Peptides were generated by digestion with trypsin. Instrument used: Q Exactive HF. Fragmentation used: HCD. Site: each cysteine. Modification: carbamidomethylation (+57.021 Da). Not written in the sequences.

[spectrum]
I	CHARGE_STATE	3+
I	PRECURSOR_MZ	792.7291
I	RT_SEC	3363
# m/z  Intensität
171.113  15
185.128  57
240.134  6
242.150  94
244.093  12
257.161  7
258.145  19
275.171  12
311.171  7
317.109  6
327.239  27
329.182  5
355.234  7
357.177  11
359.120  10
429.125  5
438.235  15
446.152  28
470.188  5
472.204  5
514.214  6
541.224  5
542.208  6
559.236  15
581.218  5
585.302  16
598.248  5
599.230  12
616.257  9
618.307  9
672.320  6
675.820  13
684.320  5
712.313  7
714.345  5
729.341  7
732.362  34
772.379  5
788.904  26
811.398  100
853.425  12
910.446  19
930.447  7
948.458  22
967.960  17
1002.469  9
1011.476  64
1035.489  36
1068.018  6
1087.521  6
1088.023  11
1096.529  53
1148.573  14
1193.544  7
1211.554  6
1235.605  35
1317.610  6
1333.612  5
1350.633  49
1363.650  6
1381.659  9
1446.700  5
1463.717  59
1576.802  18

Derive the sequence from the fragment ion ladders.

Neutral mass 2375.165 Da (precursor m/z 792.7291, 3+).

For the y series, read from the C-terminus and start from water plus a proton (19.018):
y2 275.171: +256.153 = a mass that would fit K + Q
y3 438.235: +163.064 = Y
y4 585.302: +147.067 = F
y5 714.345: +129.043 = E
y6 811.398: +97.053 = P
y7 948.458: +137.060 = H
y8 1035.489: +87.031 = S
y9 1148.573: +113.084 = L/I
y10 1235.605: +87.032 = S
y11 1350.633: +115.028 = D
y12 1463.717: +113.084 = L/I
y13 1576.802: +113.085 = L/I
Intact peptide (MH+) less the final y ion: 799.37 = a stretch that the mass alone does not identify

In the b series, reading runs from the N-terminus and begins at a proton (1.007):
b2 185.128: +184.121 = a mass that would fit A + L/I
b3 242.150: +57.022 = G
b4 355.234: +113.084 = L/I

Across the two ladders, b 355.234 to the complement of y 1576.802: 445.14 = a stretch that the mass alone does not identify

These steps get as far as {184.121}GL{445.14}LLDSLSHPEFY{256.153}, leaving the gaps open. L stands for leucine or isoleucine, which have the same mass.

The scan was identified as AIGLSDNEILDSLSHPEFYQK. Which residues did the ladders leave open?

AI accounts for the 184.121 gap (calc. 184.121).
SDNE accounts for the 445.14 gap (calc. 445.144).
QK accounts for the 256.153 gap (calc. 256.154).
Calculated mass 2375.165 Da; observed 2375.165 Da.

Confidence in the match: confident, 99%
Marked peaks:
internal IG 171.113
b2 185.128
b3 242.150
internal NE 244.093
y2-H2O 257.161
y2-NH3 258.145
y2 275.171
internal SDN 317.109
a4 327.239
b4 355.234
internal NEI 357.177
internal DNE 359.120
y3 438.235
internal SDNE 446.152
internal DNEI 472.204
y4 585.302
y10(2+) 618.307
y11(2+) 675.820
y5 714.345
y12(2+) 732.362
y13(2+) 788.904
y6 811.398
y14(2+) 853.425
y15(2+) 910.446
y7-H2O 930.447
y7 948.458
y16(2+) 967.960
y17-H2O(2+) 1002.469
y17(2+) 1011.476
y8 1035.489
y18(2+) 1068.018
y19-H2O(2+) 1087.521
y19-NH3(2+) 1088.023
y19(2+) 1096.529
y9 1148.573
y10 1235.605
y11-NH3 1333.612
y11 1350.633
y12-NH3 1446.700
y12 1463.717
y13 1576.802